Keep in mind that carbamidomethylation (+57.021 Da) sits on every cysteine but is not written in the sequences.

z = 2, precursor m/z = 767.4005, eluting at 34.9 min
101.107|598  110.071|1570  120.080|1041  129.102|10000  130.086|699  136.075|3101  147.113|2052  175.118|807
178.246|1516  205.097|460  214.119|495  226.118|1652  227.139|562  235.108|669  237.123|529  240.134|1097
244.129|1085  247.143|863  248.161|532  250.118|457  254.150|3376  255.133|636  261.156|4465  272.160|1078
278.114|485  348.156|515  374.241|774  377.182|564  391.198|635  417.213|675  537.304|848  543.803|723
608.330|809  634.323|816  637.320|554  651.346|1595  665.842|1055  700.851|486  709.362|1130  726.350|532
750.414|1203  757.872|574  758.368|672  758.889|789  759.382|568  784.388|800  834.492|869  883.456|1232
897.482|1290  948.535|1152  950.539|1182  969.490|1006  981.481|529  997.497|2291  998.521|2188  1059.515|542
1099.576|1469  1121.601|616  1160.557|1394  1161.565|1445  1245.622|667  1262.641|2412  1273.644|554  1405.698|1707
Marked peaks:
101.107 a1
120.080 immonium F
129.102 y1-18
130.086 y1-17
136.075 immonium Y
147.113 y1
214.119 internal VN
244.129 y2-17
247.143 internal FV
250.118 internal NY-28
254.150 b2-18
255.133 b2-17
261.156 y2
272.160 b2
278.114 internal NY
374.241 y3
377.182 internal VNY
391.198 internal NYI
417.213 b3-18
537.304 y4
634.323 y5-17
637.320 b5
651.346 y5
750.414 y6
758.889 prec-17^2
784.388 b6
883.456 b7
897.482 y7
997.497 b8
998.521 y8
1099.576 y9
1160.557 b9
1161.565 b9 M+1
1245.622 y10-17
1262.641 y10
1273.644 b10
1405.698 y11
Peptide candidates:
1. KE[Methyl]YTTFVNYINK	90%
Formula: C72H108N16O21 | Calculated mass: 1532.7875 Da | Matched intensity: 72% | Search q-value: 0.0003 | From protein: ATP-dependent zinc metalloprotease FtsH (ftsH, A0A2G9IGA4) | Location: 49-60 | Species: Prevotella intermedia | Precursor neutral mass: 1532.786 Da

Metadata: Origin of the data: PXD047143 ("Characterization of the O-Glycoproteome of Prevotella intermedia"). The analysed material came from Prevotella intermedia ATCC 25611 = DSM 20706. Sample conditions: strain: ATCC 25611. Proteins were digested with trypsin. Note that the instrument was Orbitrap Fusion Lumos.